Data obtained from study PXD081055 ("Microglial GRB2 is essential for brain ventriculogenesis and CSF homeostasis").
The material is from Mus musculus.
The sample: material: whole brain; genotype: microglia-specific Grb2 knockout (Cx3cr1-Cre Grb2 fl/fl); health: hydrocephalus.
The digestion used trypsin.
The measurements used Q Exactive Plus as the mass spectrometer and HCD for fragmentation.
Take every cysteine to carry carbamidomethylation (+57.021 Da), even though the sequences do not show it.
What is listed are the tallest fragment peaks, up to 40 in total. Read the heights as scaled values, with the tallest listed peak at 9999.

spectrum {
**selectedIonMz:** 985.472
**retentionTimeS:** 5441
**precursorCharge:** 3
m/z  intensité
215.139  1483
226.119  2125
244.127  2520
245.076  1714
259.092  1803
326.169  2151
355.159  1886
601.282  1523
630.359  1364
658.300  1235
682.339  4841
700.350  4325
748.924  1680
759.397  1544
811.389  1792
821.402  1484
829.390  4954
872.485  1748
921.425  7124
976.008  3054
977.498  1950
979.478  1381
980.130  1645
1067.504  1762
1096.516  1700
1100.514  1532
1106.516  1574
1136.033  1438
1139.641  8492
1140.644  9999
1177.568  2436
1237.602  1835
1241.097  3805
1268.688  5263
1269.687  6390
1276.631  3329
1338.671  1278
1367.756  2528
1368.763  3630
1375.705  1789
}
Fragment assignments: {"821.402": "y7", "977.498": "y9", "1106.516": "y10", "1177.568": "y11", "1276.631": "y12", "1375.705": "y13", "1100.514": "y21++", "1136.033": "y22++", "1241.097": "y24++", "215.139": "b2", "326.169": "b3-H2O", "979.478": "precursor-NH3+++"}
Assignment: LTEEPLASDAANDNHVVAEGVTEESLSR selected as M+1 90%
Mods: none
Backbone bonds with an ion: 10 of 27
Neutral mass: 2953.394 Da (M+1 peak)
Probable co-eluting peptide: EDLDKVEPAVIEAQNAVK (2+, m/z 984.52): b2 245.076, b5 601.282, y6 630.359, b6 700.350, y7 759.397, b7 829.390, y8 872.485, y11 1139.641, y12 1268.688, b12 1338.671, y13 1367.756